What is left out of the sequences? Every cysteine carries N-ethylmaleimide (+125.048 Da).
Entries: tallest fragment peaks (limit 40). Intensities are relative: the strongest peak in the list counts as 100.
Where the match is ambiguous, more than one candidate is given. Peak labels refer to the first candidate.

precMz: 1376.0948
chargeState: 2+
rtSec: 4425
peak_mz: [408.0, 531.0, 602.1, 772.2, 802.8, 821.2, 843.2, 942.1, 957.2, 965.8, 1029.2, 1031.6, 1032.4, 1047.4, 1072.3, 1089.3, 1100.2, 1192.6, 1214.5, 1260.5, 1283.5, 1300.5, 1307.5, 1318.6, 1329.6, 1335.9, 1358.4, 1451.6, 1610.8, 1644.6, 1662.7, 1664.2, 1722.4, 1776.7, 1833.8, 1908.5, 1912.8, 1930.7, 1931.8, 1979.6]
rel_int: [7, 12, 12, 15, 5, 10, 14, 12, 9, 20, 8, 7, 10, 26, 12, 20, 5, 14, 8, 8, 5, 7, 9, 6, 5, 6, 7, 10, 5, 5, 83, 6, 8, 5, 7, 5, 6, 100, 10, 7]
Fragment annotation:
m/z 531.0: y5
m/z 602.1: y6
m/z 772.2: y8
m/z 821.2: b6
m/z 843.2: y9
m/z 942.1: y10
m/z 957.2: b8-H2O
m/z 965.8: y20++
m/z 1029.2: y11
m/z 1047.4: y21++
m/z 1072.3: b9-NH3
m/z 1089.3: b9
m/z 1192.6: y12
m/z 1283.5: b11-NH3
m/z 1300.5: b11
m/z 1307.5: y13
m/z 1329.6: a12
m/z 1451.6: y15
m/z 1644.6: y17-H2O
m/z 1662.7: y17
m/z 1722.4: b15
m/z 1776.7: y18
m/z 1833.8: y19
m/z 1908.5: b17
m/z 1912.8: y20-H2O
m/z 1930.7: y20
m/z 1931.8: y20 M+1
m/z 1979.6: b18
Putative peptide: YSYDEYPGNPNGSDYSVAGLASPDGR - 99%
Modified residues: none
Measured neutral mass: 2750.175 Da
Residues the ladder does not order: Y1-E5, P10-N11, G12-S13, G19-L20, S22-R26

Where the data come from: The digesting enzyme was trypsin. Which instrument and fragmentation? Orbitrap Fusion Lumos and CID. MS2 resolution: low (0.5 m/z tolerance).